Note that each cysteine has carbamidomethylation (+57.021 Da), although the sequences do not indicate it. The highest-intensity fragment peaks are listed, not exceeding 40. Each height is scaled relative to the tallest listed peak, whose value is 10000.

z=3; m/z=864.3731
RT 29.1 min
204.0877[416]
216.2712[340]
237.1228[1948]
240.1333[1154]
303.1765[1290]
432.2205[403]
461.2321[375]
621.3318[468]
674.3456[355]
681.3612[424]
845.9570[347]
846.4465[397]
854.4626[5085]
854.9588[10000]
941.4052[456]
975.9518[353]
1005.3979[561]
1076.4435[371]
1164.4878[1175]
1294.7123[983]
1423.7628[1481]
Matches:
  KELFYKADGESCSASM[Oxidation]M[Oxidation]YQEGK (0.60)
Precursor neutral mass: 2590.097 Da
Assigned peaks:
204.0877[416] ?
216.2712[340] ?
237.1228[1948] ?
240.1333[1154] b2-H2O
303.1765[1290] ?
432.2205[403] ?
461.2321[375] y4
621.3318[468] ?
674.3456[355] ?
681.3612[424] b5
845.9570[347] ?
846.4465[397] ?
854.4626[5085] ?
854.9588[10000] ?
941.4052[456] y8-CH4SO
975.9518[353] ?
1005.3979[561] y8
1076.4435[371] y9
1164.4878[1175] ?
1294.7123[983] ?
1423.7628[1481] ?

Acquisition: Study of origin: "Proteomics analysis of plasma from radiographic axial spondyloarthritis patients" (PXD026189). The sample is from Homo sapiens. The sample: material: depleted plasma; treatment: adalimumab; clinical group: axial spondyloarthritis, responder. Digestion of the proteins employed trypsin. Recorded on Q Exactive HF.